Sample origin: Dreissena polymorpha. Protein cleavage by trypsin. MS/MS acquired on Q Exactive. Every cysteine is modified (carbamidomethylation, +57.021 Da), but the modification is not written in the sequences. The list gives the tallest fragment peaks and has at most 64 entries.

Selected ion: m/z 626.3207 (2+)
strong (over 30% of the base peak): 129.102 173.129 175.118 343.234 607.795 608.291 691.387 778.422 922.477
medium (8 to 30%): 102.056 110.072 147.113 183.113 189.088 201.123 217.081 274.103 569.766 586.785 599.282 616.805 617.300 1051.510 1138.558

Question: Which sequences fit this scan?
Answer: LSEGSSPNHPVK - 99%

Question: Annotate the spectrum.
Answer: 102.056 = imm. E, 110.072 = imm. H, 129.102 = y_1-H2O, 147.113 = y_1, 173.129 = a_2, 183.113 = b_2-H2O, 189.088 = int(SE-CO), 201.123 = b_2, 217.081 = int(SE), 274.103 = int(SEG), 343.234 = y_3, 691.387 = y_6, 778.422 = y_7, 922.477 = y_9, 1051.510 = y_10, 1138.558 = y_11